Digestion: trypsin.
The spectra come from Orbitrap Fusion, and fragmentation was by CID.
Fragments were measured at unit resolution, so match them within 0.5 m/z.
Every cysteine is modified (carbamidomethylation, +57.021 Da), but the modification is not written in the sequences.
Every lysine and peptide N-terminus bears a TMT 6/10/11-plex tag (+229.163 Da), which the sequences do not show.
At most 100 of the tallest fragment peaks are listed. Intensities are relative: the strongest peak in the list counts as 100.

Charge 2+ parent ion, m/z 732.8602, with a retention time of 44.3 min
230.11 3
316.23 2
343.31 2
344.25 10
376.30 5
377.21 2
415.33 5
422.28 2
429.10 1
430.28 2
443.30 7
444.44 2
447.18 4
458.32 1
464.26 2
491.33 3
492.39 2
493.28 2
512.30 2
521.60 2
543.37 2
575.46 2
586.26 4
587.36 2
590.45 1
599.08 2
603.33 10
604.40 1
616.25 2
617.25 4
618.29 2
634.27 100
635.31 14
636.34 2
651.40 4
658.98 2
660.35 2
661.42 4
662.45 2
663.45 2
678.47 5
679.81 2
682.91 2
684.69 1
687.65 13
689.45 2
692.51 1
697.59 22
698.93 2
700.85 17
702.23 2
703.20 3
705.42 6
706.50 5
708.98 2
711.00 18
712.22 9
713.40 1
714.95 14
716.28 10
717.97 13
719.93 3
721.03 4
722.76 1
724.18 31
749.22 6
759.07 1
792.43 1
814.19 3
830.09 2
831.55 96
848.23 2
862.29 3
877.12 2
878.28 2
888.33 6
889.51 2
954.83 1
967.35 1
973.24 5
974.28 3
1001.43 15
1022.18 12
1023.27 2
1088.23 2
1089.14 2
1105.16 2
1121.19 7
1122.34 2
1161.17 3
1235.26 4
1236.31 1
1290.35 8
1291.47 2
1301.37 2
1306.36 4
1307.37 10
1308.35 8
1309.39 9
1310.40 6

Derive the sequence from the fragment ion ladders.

From precursor m/z 732.8602 and charge 2+, the neutral mass comes to 1463.706 Da.

We read the y series from the C-terminus, starting from water plus a proton (19.018):
y? 464.26: +445.24 = a stretch that the mass alone does not identify
y? 634.27: +170.01 = a gap that could be A + V, or G + L/I
y? 749.22: +114.95 = D
y? 862.29: +113.07 = L/I
y? 1022.18: +159.89 = C(+57.02)
From the final y ion to the full peptide (MH+): 442.53 = a gap that could be G + R, or N + V, after taking off the terminal +229.16

We read the b series from the N-terminus, starting from a proton (1.007):
b1 344.25: +343.24 = N with the terminal +229.16
b2 443.30: +99.05 = V
b3 603.33: +160.03 = C(+57.02)
b4 716.28: +112.95 = L/I
b5 831.55: +115.27 = D
b6 888.33: +56.78 = G
b7 1001.43: +113.10 = L/I
b9 1290.35: +288.92 = a gap that could be C(+57.02) + E
MH+ minus water minus the last b ion: 156.35 = R

Putting the steps together: NVCLDGL{288.92}R. This is not a full sequence. L = Leu or Ile.

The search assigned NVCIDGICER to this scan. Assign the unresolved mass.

Gap 288.92 -> C[Carbamidomethyl]E (289.073)
Peptide mass: 1463.706 Da (calculated).

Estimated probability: 0.99
Annotation:
- 464.26: y3
- 634.27: y5
- 749.22: y6
- 862.29: y7
- 1022.18: y8
- 344.25: b1
- 443.30: b2
- 603.33: b3
- 716.28: b4
- 831.55: b5
- 888.33: b6
- 1001.43: b7
- 1290.35: b9
- 447.18: y3-NH3
- 616.25: y5-H2O
- 617.25: y5-NH3
- 586.26: b3-NH3
- 814.19: b5-NH3
- 316.23: a1
- 415.33: a2
- 724.18: precursor-H2O^2
- 444.44: b2 iso1
- 587.36: b3-NH3 iso1
- 604.40: b3 iso1
- 618.29: y5-NH3 iso1
- 635.31: y5 iso1
- 889.51: b6 iso1
- 1023.27: y8 iso1
- 1291.47: b9 iso1